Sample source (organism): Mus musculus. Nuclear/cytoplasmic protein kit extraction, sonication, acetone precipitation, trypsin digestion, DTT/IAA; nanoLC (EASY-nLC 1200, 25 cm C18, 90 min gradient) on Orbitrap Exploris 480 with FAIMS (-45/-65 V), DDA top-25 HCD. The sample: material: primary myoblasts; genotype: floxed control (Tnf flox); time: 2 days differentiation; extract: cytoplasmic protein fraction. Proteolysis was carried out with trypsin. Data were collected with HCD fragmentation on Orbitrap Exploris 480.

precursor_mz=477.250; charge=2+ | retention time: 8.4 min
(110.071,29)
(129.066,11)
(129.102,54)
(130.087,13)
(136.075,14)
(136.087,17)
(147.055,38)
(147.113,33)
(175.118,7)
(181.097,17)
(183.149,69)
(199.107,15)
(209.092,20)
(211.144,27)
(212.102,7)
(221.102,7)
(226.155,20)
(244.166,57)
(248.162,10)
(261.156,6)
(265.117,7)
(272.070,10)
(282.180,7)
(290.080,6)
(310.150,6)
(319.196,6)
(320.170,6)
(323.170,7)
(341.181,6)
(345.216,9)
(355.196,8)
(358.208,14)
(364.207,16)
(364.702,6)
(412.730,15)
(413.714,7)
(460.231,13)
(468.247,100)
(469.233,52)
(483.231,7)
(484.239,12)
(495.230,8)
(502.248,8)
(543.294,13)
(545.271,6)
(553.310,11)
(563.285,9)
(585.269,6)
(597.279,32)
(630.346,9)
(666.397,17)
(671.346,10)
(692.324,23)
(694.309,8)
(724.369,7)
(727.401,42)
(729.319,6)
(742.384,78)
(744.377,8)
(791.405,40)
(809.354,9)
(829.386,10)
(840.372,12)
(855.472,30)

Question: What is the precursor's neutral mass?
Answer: It comes to 952.485 Da, via (m/z − 1.00728) × 2.

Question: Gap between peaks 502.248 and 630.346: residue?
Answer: Between the peaks lies a gap of 128.098, matching lysine (K), for which the residue mass is 128.095.

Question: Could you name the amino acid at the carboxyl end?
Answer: Lysine, i.e. K.

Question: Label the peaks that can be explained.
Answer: 147.113 -> y1 +K; 244.166 -> y2 +P; 502.248 -> y4 +EE; 630.346 -> y5 +K; 727.401 -> y6 +P; 364.207 -> y6^2; 412.730 -> y7^2 +P; 129.102 -> y1-18; 130.087 -> y1-17; 226.155 -> y2-18; 355.196 -> y3-18; 484.239 -> y4-18; 209.092 -> b2-18; 563.285 -> b5-18; 692.324 -> b6-18; 199.107 -> a2; 468.247 -> precursor-18^2

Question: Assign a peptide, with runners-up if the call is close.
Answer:
- EPPKEEPK	99%

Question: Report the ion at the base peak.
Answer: The m/z 468.247 peak is precursor-18^2, meaning the whole peptide after loss of water.

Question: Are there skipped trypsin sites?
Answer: Cleavage was missed after K4, for a total of 1.